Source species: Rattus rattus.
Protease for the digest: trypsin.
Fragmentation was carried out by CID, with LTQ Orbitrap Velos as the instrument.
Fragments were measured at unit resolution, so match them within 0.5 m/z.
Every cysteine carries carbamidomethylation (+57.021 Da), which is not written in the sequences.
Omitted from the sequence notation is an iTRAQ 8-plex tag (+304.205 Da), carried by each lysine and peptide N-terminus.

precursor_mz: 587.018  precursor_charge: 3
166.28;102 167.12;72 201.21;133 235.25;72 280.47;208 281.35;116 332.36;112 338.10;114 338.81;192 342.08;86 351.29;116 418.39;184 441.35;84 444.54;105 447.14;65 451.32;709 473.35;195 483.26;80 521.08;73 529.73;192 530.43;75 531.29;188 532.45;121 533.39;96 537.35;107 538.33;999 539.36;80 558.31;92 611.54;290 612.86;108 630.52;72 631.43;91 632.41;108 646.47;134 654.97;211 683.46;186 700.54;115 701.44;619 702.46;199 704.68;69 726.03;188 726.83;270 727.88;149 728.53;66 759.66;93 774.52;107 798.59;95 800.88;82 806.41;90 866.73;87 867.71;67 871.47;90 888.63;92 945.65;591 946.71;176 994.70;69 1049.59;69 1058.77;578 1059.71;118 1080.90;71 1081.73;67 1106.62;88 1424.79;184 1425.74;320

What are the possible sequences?
LLDIEGLYSK
Chance of being right: 99%

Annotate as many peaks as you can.
y(3)^2+ = 351.29, b(1) = 418.39, y(1) = 451.32, b(6)^2+ = 473.35, b(7)-18^2+ = 521.08, b(7)^2+ = 529.73, b(2) = 531.29, y(2) = 538.33, y(2) iso1 = 539.36, b(8)^2+ = 611.54, b(3) = 646.47, b(9)^2+ = 654.97, y(3)-18 = 683.46, y(3) = 701.44, y(3) iso1 = 702.46, b(4) = 759.66, y(5) = 871.47, b(5) = 888.63, b(6) = 945.65, b(6) iso1 = 946.71, b(7) = 1058.77, b(7) iso1 = 1059.71